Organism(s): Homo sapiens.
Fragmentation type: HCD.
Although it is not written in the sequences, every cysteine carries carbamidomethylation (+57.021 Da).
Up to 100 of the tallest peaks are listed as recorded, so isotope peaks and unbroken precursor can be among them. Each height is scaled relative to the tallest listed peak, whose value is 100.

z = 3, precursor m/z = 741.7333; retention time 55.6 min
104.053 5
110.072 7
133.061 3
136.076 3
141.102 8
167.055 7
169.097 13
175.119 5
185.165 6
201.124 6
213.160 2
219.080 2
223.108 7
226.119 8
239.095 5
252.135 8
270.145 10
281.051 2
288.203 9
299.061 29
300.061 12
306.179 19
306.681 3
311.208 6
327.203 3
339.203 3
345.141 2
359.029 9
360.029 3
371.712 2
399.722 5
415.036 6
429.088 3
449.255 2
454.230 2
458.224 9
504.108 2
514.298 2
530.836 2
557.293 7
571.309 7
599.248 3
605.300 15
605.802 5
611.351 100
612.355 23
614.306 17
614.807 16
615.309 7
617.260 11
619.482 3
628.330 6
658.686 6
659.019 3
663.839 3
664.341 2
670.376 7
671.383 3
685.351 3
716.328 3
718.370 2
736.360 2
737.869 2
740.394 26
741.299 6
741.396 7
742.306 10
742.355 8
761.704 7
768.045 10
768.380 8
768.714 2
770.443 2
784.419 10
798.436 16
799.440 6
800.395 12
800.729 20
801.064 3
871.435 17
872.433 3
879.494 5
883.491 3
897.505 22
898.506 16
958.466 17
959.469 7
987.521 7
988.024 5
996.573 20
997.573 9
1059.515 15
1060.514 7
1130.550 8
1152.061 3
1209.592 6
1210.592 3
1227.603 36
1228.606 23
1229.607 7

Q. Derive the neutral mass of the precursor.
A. The calculation (m/z − 1.00728) × 3 returns 2222.178 Da.

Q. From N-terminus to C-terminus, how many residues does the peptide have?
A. Residue count: 22.

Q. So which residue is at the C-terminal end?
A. Arginine, written R.

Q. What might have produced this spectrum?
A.
  ISGAEIVAGVVPATSMEPPELR (very strong)

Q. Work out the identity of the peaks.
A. 104.053 [immonium M], 141.102 [internal PA-CO], 169.097 [internal PA], 175.119 [y1], 185.165 [internal IV-CO], 201.124 [b2], 213.160 [internal IV], 219.080 [internal SM], 252.135 [internal PAT-H2O], 270.145 [internal PAT], 288.203 [y2], 306.179 [y5(2+)], 306.681 [y5(2+)+i], 327.203 [internal VAGV], 345.141 [internal SGAE], 458.224 [b5], 514.298 [y4], 571.309 [b6], 605.300 [y11-H2O(2+)], 605.802 [y11-H2O(2+)+i], 611.351 [y5], 612.355 [y5+i], 614.306 [y11(2+)], 614.807 [y11(2+)+i], 615.309 [y11(2+)+2i], 617.260 [internal PATSME], 663.839 [y12(2+)], 664.341 [y12(2+)+i], 670.376 [b7], 671.383 [b7+i], 770.443 [a9], 798.436 [b9], 799.440 [b9+i], 871.435 [y7], 872.433 [y7+i], 879.494 [b10-H2O], 897.505 [b10], 898.506 [b10+i], 958.466 [y8], 959.469 [y8+i], 996.573 [b11], 997.573 [b11+i], 1059.515 [y9], 1060.514 [y9+i], 1130.550 [y10], 1209.592 [y11-H2O], 1210.592 [y11-H2O+i], 1227.603 [y11], 1228.606 [y11+i], 1229.607 [y11+2i]

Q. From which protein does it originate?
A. Bromodomain-containing protein 8 (BRD8, Q9H0E9), residues 519 to 540.